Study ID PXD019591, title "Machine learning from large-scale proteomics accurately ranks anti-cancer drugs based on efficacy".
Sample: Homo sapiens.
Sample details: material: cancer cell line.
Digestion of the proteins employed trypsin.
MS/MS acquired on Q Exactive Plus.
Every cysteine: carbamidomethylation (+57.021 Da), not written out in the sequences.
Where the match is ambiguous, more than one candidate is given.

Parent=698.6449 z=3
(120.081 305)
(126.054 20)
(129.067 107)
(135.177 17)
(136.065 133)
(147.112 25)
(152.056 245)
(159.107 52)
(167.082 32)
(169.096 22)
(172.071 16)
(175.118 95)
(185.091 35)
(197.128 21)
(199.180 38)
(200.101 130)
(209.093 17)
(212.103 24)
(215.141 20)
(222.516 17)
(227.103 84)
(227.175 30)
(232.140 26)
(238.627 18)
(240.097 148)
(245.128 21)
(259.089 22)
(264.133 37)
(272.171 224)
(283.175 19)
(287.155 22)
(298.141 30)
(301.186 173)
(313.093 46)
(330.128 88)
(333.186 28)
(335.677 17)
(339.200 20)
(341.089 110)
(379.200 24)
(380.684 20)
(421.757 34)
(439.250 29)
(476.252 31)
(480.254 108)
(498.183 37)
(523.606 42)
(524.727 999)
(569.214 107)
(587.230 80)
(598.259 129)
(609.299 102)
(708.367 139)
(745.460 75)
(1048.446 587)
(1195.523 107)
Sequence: EQEEAIAQFPY(+79.97)VEFTGR, 0.99
Mods: phosphorylation on Y11
Formula: C91H133N22O33P
Error: -0.7 ppm
Protein: Transmembrane protein 106C (TMEM106C, Q9BVX2)
Position in protein: 30-46
Taxon: Homo sapiens
Fragment matches:
(120.081 305) (immonium F)
(126.054 20) (?)
(129.067 107) (?)
(135.177 17) (?)
(136.065 133) (?)
(147.112 25) (?)
(152.056 245) (?)
(159.107 52) (?)
(167.082 32) (?)
(169.096 22) (?)
(172.071 16) (?)
(175.118 95) (y1)
(185.091 35) (?)
(197.128 21) (?)
(199.180 38) (?)
(200.101 130) (int AQ)
(209.093 17) (?)
(212.103 24) (?)
(215.141 20) (?)
(222.516 17) (?)
(227.103 84) (?)
(227.175 30) (?)
(232.140 26) (y2)
(238.627 18) (?)
(240.097 148) (b2-H2O)
(245.128 21) (int FP)
(259.089 22) (int EE)
(264.133 37) (?)
(272.171 224) (?)
(283.175 19) (?)
(287.155 22) (?)
(298.141 30) (?)
(301.186 173) (?)
(313.093 46) (int PY(+79.97)-CO)
(330.128 88) (int EEA)
(333.186 28) (y3)
(335.677 17) (?)
(339.200 20) (?)
(341.089 110) (int PY(+79.97))
(379.200 24) (?)
(380.684 20) (?)
(421.757 34) (?)
(439.250 29) (?)
(476.252 31) (?)
(480.254 108) (y4)
(498.183 37) (b4-H2O)
(523.606 42) (?)
(524.727 999) (y8++)
(569.214 107) (b5-H2O)
(587.230 80) (b5)
(598.259 129) (y9++)
(609.299 102) (y5)
(708.367 139) (y6)
(745.460 75) (?)
(1048.446 587) (y8)
(1195.523 107) (y9)